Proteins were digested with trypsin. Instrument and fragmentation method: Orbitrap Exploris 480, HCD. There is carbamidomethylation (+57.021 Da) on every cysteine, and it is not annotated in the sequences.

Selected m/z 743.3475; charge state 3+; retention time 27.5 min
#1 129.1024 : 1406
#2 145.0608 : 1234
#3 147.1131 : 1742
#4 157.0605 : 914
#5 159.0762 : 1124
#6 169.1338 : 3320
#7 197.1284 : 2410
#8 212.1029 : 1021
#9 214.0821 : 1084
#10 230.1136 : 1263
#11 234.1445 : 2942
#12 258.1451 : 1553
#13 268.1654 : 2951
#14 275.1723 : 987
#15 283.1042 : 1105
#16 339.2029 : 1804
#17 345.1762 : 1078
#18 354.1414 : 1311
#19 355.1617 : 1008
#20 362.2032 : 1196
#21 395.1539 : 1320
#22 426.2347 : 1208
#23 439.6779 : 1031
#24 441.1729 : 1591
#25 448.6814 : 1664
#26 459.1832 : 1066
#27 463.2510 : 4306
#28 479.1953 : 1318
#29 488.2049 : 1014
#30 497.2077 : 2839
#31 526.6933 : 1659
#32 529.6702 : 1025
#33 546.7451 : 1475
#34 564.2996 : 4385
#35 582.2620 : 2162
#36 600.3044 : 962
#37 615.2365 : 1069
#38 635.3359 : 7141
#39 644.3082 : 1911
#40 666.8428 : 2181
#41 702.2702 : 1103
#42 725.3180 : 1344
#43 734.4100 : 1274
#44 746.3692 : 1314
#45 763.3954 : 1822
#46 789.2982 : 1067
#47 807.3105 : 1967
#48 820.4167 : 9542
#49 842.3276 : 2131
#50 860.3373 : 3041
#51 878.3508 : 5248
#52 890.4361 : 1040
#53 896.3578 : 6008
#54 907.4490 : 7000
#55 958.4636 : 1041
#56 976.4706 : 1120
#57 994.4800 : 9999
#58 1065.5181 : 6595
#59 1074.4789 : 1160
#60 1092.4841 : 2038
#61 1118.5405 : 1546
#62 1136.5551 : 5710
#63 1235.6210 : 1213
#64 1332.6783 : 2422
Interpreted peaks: 147.1131 y1 +K, 234.1445 y2 +S, 362.2032 y3 +Q, 463.2510 y4 +T, 564.2996 y5 +T, 635.3359 y6 +A, 763.3954 y7 +Q, 820.4167 y8 +G, 907.4490 y9 +S, 994.4800 y10 +S, 1065.5181 y11 +A, 1136.5551 y12 +A, 1235.6210 y13 +V, 1332.6783 y14 +P, 666.8428 y14++, 145.0608 b2 +SG, 896.3578 b11, 1092.4841 b13 +PV, 129.1024 y1-H2O, 345.1762 y3-NH3, 746.3692 y7-NH3, 976.4706 y10-H2O, 1118.5405 y12-H2O, 214.0821 b3-H2O, 459.1832 b6-H2O, 807.3105 b10-H2O, 878.3508 b11-H2O, 1074.4789 b13-H2O, 159.0762 int SA, 169.1338 int PV-CO, 197.1284 int PV, 212.1029 int TQ-H2O, 230.1136 int TQ, 268.1654 int APV, 339.2029 int APVA, 426.2347 int PVAAS
Matches: {"SGSSSASSSSAPVAASSGQATTQSK": 0.99}
Formula: C86H146N28O41
Precursor error: +0.3 ppm
Observed mass: 2227.021 Da
Specificity: one end was not made by the enzyme
Order not shown by the fragments: S1-G2, S3-A11